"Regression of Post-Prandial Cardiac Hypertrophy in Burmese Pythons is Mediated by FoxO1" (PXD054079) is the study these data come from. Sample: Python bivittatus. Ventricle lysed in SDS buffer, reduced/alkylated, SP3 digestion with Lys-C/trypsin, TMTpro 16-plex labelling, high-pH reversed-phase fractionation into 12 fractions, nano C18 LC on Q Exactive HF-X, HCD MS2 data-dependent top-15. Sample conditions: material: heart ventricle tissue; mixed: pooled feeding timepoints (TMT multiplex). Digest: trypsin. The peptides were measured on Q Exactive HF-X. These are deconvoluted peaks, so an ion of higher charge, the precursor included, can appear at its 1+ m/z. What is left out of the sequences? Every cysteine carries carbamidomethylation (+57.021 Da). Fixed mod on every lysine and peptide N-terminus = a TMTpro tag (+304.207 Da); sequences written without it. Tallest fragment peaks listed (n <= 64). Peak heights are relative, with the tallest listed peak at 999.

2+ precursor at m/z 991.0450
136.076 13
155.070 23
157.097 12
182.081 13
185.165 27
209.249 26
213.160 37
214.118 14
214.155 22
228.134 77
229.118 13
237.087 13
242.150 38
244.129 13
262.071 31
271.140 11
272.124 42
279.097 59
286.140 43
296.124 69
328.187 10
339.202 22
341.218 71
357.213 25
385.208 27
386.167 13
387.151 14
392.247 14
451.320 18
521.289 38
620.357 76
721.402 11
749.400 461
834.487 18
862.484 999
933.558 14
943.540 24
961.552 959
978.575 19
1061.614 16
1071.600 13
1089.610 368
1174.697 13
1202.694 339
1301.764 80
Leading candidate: SEVELVQLVIDGVNY
Chance of being right: 0.99
Modifications: only the fixed ones | Chemical formula: C83[13C]7H146N18[15N]2O29 | Monoisotopic mass: 1980.0740 Da | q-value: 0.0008 | Cleavage: one end was not made by the enzyme
Annotated peaks: 862.484 b5 | 961.552 b6 | 749.400 b4 | 1089.610 b7 | 1202.694 b8 | 1301.764 b9 | 228.134 internal VQ | 620.357 b3 | 341.218 internal LVQ | 296.124 y2 | 279.097 y2-NH3 | 286.140 internal IDG | 272.124 internal DGV | 521.289 b2 | 242.150 internal QL | 213.160 internal LV | 185.165 internal LV-CO | 385.208 internal VIDG | 943.540 b6-H2O | 214.155 internal QL-CO | 834.487 a5 | 1061.614 a7 | 933.558 a6 | 392.247 b1 | 214.118 internal VN | 1174.697 a8 | 1071.600 b7-H2O | 386.167 internal DGVN | 182.081 y1 | 136.076 Imm-Y | 229.118 internal EV | 157.097 internal GV | 721.402 a4 | 271.140 internal GVN | 328.187 internal VID